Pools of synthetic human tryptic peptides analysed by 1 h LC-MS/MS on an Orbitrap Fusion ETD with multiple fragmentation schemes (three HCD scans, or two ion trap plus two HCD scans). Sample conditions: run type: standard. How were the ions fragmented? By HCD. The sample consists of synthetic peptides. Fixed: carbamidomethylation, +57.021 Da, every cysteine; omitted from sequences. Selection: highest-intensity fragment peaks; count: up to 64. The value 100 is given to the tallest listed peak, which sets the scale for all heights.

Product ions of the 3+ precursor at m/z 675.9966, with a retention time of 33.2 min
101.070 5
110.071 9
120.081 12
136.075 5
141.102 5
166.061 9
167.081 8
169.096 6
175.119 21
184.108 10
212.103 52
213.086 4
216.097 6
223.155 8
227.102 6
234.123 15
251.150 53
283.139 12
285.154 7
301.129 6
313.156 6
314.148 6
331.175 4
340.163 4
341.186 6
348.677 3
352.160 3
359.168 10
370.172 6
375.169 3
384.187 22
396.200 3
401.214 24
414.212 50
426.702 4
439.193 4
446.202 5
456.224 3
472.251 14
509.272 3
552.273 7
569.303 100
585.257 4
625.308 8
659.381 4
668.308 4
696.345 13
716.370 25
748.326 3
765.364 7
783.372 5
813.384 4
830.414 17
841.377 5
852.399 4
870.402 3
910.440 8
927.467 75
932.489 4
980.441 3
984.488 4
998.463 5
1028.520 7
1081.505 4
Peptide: LHYPNASSQTPNFPAPER (high)
Modified residues: none
Elemental formula: C90H132N26O28
Calculated mass: 2024.9704 Da
Precursor error: -1.2 ppm
Bond coverage: 14 of 17
Residues the ladder does not order: L1-H2, P4-N5, P16-E17
Marked peaks:
101.070 5 imm. Q
110.071 9 imm. H
120.081 12 imm. F
136.075 5 imm. Y
141.102 5 int. PA-CO
166.061 9 unassigned
167.081 8 unassigned
169.096 6 int. PA
175.119 21 y1
184.108 10 int. PN-CO
212.103 52 int. PN
213.086 4 unassigned
216.097 6 int. SQ
223.155 8 a2
227.102 6 int. PE
234.123 15 unassigned
251.150 53 b2
283.139 12 int. PNA
285.154 7 y5++
301.129 6 int. HY
313.156 6 b5++
314.148 6 unassigned
331.175 4 unassigned
340.163 4 b6-NH3++
341.186 6 unassigned
348.677 3 b6++
352.160 3 unassigned
359.168 10 int. PNF
370.172 6 int. PNAS
375.169 3 unassigned
384.187 22 y3-NH3
396.200 3 b3-H2O
401.214 24 y3
414.212 50 b3
426.702 4 b8-H2O++
439.193 4 unassigned
446.202 5 int. YPNA
456.224 3 int. PNFP
472.251 14 y4
509.272 3 unassigned
552.273 7 y5-NH3
569.303 100 y5
585.257 4 int. PNASSQ
625.308 8 b5
659.381 4 unassigned
668.308 4 unassigned
696.345 13 b6
716.370 25 y6
748.326 3 unassigned
765.364 7 b7-H2O
783.372 5 b7
813.384 4 b15++
830.414 17 y7
841.377 5 unassigned
852.399 4 b8-H2O
870.402 3 b8
910.440 8 y8-NH3
927.467 75 y8
932.489 4 unassigned
980.441 3 unassigned
984.488 4 unassigned
998.463 5 b9
1028.520 7 y9
1081.505 4 b10-H2O